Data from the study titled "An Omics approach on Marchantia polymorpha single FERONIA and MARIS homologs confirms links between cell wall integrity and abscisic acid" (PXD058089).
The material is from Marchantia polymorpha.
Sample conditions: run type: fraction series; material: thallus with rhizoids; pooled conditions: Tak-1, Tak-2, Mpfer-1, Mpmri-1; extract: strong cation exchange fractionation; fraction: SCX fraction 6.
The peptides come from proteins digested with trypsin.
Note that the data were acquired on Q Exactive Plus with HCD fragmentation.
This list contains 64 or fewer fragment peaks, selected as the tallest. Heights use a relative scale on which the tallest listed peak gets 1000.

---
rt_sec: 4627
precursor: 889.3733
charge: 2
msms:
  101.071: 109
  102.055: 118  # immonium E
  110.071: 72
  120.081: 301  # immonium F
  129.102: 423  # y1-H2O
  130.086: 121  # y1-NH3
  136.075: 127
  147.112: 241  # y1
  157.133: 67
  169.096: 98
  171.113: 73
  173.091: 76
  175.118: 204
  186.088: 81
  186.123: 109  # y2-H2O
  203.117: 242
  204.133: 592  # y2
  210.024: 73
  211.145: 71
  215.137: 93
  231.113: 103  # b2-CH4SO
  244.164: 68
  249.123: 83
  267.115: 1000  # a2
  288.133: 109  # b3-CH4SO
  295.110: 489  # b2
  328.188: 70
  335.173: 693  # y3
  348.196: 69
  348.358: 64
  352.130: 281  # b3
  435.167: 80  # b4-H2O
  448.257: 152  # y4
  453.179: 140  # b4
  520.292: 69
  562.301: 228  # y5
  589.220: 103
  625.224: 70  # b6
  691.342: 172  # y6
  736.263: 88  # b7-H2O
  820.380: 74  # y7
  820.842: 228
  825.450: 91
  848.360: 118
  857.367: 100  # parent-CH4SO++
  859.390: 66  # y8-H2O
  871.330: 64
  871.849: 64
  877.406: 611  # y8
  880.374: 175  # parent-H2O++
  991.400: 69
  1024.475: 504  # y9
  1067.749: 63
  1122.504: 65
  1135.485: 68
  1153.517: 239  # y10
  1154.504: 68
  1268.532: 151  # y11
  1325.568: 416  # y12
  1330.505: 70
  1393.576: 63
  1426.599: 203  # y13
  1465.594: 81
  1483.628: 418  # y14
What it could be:
  M(ox)FGTGDEFGEENIMGK, probability 0.99
Modifications: oxidation on M1
Chemical formula: C75H112N18O28S2
Monoisotopic mass: 1776.7335 Da
Precursor error: -0.8 ppm
Explained intensity: 74%
Bonds covered: 14 of 15
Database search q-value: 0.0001
Species: Marchantia polymorpha
Measured neutral mass: 1776.732 Da
Order not fixed by the main ion series: M1-F2